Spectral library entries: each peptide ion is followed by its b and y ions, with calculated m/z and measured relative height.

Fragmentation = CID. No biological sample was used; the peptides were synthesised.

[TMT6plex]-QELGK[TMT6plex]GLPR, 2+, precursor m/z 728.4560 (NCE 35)
272.172		20 y2+
358.229		30 b1+
385.256		8 y3+
400.271		2 y5++
428.782		1 y6++
442.277		18 y4+
485.324		61 y7++
487.271		59 b2+
507.821		3 b5++
536.332		24 b6++
549.845		8 y8++
592.874		100 b7++
600.355		20 b3+
641.400		25 b8++
657.377		9 b4+
799.535		8 y5+
856.557		37 y6+
969.641		73 y7+
1014.635		18 b5+
1071.656		16 b6+
1098.683		40 y8+
1184.740		33 b7+
1281.793		25 b8+

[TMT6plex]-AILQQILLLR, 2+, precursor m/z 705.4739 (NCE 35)
288.203		7 y2+
301.207		87 b1+
314.231		2 y5++
401.287		20 y3+
414.291		100 b2+
442.290		4 y7++
498.832		4 y8++
514.371		30 y4+
527.375		93 b3+
555.374		7 y9++
627.455		50 y5+
655.434		63 b4+

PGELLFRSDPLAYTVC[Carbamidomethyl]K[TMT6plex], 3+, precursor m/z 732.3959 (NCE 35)
268.657		2 y2++
284.124		2 b3+
318.191		3 y3++
368.715		2 y4++
376.276		15 y1+
397.208		2 b4+
450.247		6 y5++
485.765		2 y6++
508.264		6 b9++
510.292		2 b5+
536.306		100 y2+
542.307		1 y7++
556.790		2 b10++
590.833		8 y8++
613.332		5 b11++
635.375		31 y3+
648.851		18 b12++
657.361		4 b6+
691.863		3 y10++
736.422		7 y4+
769.914		3 y11++
780.906		36 b14++
813.462		5 b7+
830.441		28 b15++
843.448		5 y12++
899.486		13 y5+
900.494		8 b8+
910.456		9 b16++
956.532		2 y14++
970.523		4 y6+
1015.521		15 b9+
1021.053		10 y15++
1049.564		1 y16++
1180.660		2 y8+
1225.658		3 b11+
1296.695		6 b12+
1459.758		2 b13+

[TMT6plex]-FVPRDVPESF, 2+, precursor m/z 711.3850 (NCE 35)
253.118		5 y2+
377.239		1 b1+
382.161		2 y3+
422.748		89 b5++
425.209		2 y7++
472.282		18 b6++
473.735		2 y8++
476.307		22 b2+
479.214		24 y4+
520.808		9 b7++
523.269		4 y9++
573.360		4 b3+
578.282		51 y5+
585.329		78 b8++
628.845		100 b9++
693.309		15 y6+
729.461		2 b4+
844.488		63 b5+
849.410		1 y7+
943.556		19 b6+
946.463		27 y8+
1045.531		6 y9+
1169.652		8 b8+
1256.684		1 b9+

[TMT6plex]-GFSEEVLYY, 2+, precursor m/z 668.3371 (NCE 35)
345.145		29 y2+
458.229		6 y3+
521.292		6 b3+
650.335		6 b4+
779.377		3 b5+
878.446		26 b6+
991.530		100 b7+
1154.593		6 b8+

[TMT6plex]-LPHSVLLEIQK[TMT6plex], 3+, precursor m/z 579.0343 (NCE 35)
252.671		1 y2++
289.187		1 b3++
309.213		2 y3++
332.703		5 b4++
343.254		3 b1+
373.734		3 y4++
376.276		40 y1+
382.237		12 b5++
430.276		2 y5++
438.779		51 b6++
440.307		3 b2+
486.818		6 y6++
495.321		37 b7++
504.334		70 y2+
559.842		100 b8++
616.384		89 b9++
617.418		38 y3+
664.398		1 b4+
680.414		54 b10++
746.461		23 y4+
763.466		2 b5+
859.545		8 y5+
876.550		2 b6+
972.629		3 y6+
989.635		1 b7+
1118.677		2 b8+

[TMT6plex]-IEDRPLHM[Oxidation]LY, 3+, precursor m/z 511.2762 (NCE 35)
182.081		6 y1+
295.165		9 y2+
372.216		8 b4++
420.742		16 b5++
442.201		78 y3+
472.297		20 b2+
473.252		12 y7++
477.285		9 b6++
530.766		20 y8++
545.814		55 b7++
579.260		3 y4+
587.324		31 b3+
619.332		100 b8++
675.874		27 b9++
789.396		2 y6+

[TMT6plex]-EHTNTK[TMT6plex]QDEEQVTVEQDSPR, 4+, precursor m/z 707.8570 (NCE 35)
272.172		3 y2+
359.213		7 b1+
366.170		2 y6++
415.704		1 y7++
433.247		1 b7+++
466.228		5 y8++
471.589		6 b8+++
474.231		8 y4+
496.272		1 b2+
514.604		4 b9+++
515.762		3 y9++
557.618		9 b10+++
585.338		3 b6++
600.304		60 b11+++
602.289		13 y5+
633.327		100 b12+++
644.312		4 y11++
667.009		39 b13+++
673.006		7 y15+++
700.032		4 b14+++
731.332		30 y6+
743.046		25 b15+++
744.703		1 y17+++
771.402		1 b9++
778.385		1 y18+++
785.732		6 b16+++
812.410		1 b5+
824.072		18 y19+++
830.400		13 y7+
835.923		7 b10++
853.085		12 b18+++
899.952		10 b11++
931.448		25 y8+
949.486		18 b12++
1000.010		5 b13++
1030.516		5 y9+
1049.544		5 b14++

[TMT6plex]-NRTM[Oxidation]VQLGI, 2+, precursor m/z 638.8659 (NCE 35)
189.123		1 y2+
302.207		7 y3+
344.213		4 b1+
374.702		5 b4++
424.237		7 b5++
430.266		4 y4+
488.266		86 b6++
500.314		7 b2+
529.334		2 y5+
544.808		100 b7++
573.319		64 b8++
601.362		4 b3+
748.397		5 b4+
777.417		1 y7+
847.466		9 b5+
933.519		4 y8+
975.524		16 b6+
1088.608		2 b7+
1145.630		1 b8+

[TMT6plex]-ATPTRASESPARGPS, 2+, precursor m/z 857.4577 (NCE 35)
301.207		4 b1+
402.255		10 b2+
416.225		4 y4+
479.733		3 y10++
487.262		3 y5+
522.288		7 b8++
557.784		1 y11++
565.804		6 b9++
584.315		12 y6+
600.355		4 b4+
614.330		1 b10++
649.849		12 b11++
656.834		18 y13++
671.347		82 y7+
707.358		79 y14++
727.899		100 b12++
756.457		21 b5+
800.390		50 y8+
804.936		38 b14++
827.494		71 b6+
887.422		7 y9+
914.526		7 b7+
958.459		10 y10+
1043.568		94 b8+
1114.560		4 y11+
1130.600		10 b9+
1298.690		9 b11+
1312.660		1 y13+
1511.813		1 b13+

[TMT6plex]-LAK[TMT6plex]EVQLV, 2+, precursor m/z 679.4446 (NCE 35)
343.254		4 b1+
414.291		3 b2+
450.800		21 b4++
500.334		23 b5++
564.363		100 b6++
620.905		82 b7++
771.549		1 b3+
900.592		3 b4+
944.598		4 y6+
999.660		6 b5+
1015.635		7 y7+
1127.719		2 b6+

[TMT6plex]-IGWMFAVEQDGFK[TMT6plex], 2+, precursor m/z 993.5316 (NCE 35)
343.254		4 b1+
376.276		50 y1+
400.276		7 b2+
476.750		3 y6++
523.344		6 y2+
561.803		3 y8++
580.366		100 y3+
586.355		16 b3+
695.393		19 y4+
700.858		4 y10++
717.396		22 b4+
793.897		3 y11++
822.408		7 y12++
823.451		16 y5+
864.464		29 b5+
935.501		46 b6+
952.494		35 y6+
1034.569		32 b7+
1051.562		9 y7+
1122.599		19 y8+
1163.612		21 b8+
1269.668		19 y9+
1291.671		12 b9+
1400.708		15 y10+
1406.698		76 b10+
1463.719		3 b11+
1586.787		4 y11+
1610.787		16 b12+
1643.809		12 y12+